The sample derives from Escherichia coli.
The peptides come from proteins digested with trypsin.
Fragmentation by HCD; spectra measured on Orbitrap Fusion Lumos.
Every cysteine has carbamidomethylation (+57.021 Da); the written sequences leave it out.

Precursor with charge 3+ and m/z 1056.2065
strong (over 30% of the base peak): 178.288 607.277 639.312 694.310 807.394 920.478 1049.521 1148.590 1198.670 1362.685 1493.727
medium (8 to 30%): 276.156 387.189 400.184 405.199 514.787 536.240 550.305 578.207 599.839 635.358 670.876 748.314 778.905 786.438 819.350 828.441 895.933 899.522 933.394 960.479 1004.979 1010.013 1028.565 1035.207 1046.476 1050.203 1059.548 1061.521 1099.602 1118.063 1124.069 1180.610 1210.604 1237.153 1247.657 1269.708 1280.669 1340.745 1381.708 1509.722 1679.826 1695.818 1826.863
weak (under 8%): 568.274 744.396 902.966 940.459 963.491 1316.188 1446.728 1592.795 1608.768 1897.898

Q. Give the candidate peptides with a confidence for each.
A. SITKDQIIEAVAAM[+15.9949]SVMDVVELISAMEEK - 0.98

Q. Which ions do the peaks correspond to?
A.
276.156,y2
387.189,y3-18
405.199,y3
514.787,b9^2+
536.240,y4
550.305,b10^2+
599.839,b11^2+
607.277,y5
635.358,b12^2+
670.876,b13^2+
694.310,y6
744.396,b14^2+
778.905,b15-18^2+
786.438,b7
807.394,y7
828.441,b16-18^2+
899.522,b8
902.966,b17^2+
920.478,y8
960.479,b18^2+
1010.013,b19^2+
1028.565,b9
1049.521,y9
1050.203,parent-18^3+
1059.548,b20^2+
1061.521,y20-17^2+
1099.602,b10
1124.069,b21^2+
1148.590,y10
1180.610,b22^2+
1198.670,b11
1237.153,b23^2+
1247.657,y11
1269.708,b12
1280.669,b24^2+
1316.188,b25^2+
1340.745,b13
1362.685,y12
1381.708,b26^2+
1493.727,y13
1592.795,y14
1679.826,y15
1826.863,y16
1897.898,y17
Probably mixed in: AAGEAPAAPQVTAEDASASLAELLNAGLGGSDNE (3+, m/z 1056.51): b5 400.184, b7 568.274, y6 578.207, b8 639.312, y8 748.314, y9 819.350, y10 933.394, b11 963.491, y11 1046.476